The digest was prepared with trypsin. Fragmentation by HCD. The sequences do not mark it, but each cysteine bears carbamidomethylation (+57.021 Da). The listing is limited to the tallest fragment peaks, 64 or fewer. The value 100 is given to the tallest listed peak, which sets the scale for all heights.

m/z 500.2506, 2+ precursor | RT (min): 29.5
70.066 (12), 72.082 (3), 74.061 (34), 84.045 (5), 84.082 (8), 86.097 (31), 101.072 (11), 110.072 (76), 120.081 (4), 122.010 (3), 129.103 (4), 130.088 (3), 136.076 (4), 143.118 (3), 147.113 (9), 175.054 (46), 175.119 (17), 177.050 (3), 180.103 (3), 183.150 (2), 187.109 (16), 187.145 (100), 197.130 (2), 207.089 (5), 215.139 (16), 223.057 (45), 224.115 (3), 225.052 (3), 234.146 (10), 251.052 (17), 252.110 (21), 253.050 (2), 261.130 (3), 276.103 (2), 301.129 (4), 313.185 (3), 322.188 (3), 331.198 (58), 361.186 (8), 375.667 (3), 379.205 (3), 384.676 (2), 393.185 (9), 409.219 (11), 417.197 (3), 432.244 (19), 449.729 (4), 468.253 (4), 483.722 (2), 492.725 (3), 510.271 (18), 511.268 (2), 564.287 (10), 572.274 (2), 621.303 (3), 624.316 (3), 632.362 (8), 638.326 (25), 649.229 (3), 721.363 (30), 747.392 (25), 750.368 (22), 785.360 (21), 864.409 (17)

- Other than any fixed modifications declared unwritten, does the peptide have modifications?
  Yes, it carries oxidation on M3.

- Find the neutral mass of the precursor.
  With 1.00728 as the proton mass, (m/z − 1.00728) × 2 = 998.487 Da.

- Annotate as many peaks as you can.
  * 74.061 = a1
* 84.045 = immonium Q-17
* 86.097 = immonium L/I
* 101.072 = immonium Q
* 120.081 = immonium F
* 175.119 = y1
* 187.145 = a2
* 197.130 = b2-18
* 215.139 = b2
* 322.188 = y2
* 361.186 = y6-64^2+
* 384.676 = y6-17^2+
* 393.185 = y6^2+
* 409.219 = y3
* 449.729 = y7^2+
* 468.253 = precursor-64^2+
* 510.271 = y4
* 621.303 = y5-17
* 638.326 = y5
* 721.363 = y6-64
* 785.360 = y6

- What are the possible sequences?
  * TLM(ox)QTSFR, probability 0.99

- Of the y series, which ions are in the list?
  y1, y2, y3, y4, y5, y6 and y7.

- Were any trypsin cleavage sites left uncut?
  Missed sites: 0.

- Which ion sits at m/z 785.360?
  The peak at m/z 785.360 is y6: the last 6 residues (MQTSFR), charge 1+.

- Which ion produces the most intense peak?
  What appears at m/z 187.145 is a2, namely the first 2 residues (TL), charge 1+, minus CO.